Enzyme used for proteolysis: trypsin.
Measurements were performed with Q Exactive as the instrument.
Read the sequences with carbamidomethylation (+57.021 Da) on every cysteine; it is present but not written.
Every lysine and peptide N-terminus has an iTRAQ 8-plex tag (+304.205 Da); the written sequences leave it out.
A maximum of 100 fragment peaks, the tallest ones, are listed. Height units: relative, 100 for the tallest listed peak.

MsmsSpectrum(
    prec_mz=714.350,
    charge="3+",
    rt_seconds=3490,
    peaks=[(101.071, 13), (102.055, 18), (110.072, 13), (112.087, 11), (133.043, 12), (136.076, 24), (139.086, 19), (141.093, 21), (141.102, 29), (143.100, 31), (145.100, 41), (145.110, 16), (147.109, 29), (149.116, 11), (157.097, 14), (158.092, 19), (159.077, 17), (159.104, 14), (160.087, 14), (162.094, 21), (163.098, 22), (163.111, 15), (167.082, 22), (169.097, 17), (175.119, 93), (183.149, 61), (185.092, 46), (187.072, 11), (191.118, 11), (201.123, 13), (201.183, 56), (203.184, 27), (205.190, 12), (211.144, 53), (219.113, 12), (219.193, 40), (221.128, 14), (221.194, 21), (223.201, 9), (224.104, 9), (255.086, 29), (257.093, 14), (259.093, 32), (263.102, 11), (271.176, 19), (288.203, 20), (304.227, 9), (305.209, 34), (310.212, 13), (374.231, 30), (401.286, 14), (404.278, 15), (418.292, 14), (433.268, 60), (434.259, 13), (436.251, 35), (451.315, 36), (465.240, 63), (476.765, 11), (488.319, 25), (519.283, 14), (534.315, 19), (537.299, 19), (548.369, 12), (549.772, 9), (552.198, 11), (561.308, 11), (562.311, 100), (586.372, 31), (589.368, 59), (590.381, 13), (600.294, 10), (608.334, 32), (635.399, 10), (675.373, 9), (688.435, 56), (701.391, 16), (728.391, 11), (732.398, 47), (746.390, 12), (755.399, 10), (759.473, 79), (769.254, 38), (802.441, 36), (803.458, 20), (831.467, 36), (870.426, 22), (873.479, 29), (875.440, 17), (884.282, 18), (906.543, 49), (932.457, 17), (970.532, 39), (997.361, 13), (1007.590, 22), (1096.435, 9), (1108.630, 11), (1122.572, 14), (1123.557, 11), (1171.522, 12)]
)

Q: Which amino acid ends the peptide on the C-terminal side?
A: R (arginine).

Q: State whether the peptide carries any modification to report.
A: No.

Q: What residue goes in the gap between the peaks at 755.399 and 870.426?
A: Peak-to-peak difference 115.027; matches aspartate (D), residue mass 115.027.

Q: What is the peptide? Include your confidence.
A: MTAFDADDPATDNALLR
Probability correct: 0.99

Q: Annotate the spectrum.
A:
y1: 175.119
y9: 970.532
y7: 802.441
b1: 436.251
b3: 608.334
y5: 586.372
y8: 873.479
b5: 870.426
y2: 288.203
b2: 537.299
y1-NH3: 158.092
y2-NH3: 271.176
y6: 701.391
b2-H2O: 519.283
y3: 401.286
b8: 1171.522
y9-H2O 2+: 476.765
imm R-NH3: 112.087
b4: 755.399
Likely also present: QEPSQGTTTFAVTSILR (3+, m/z 714.05): y4 488.319, b2 562.311, y5 589.368, y6 688.435, y7 759.473, y8 906.543, y9 1007.590, y10 1108.630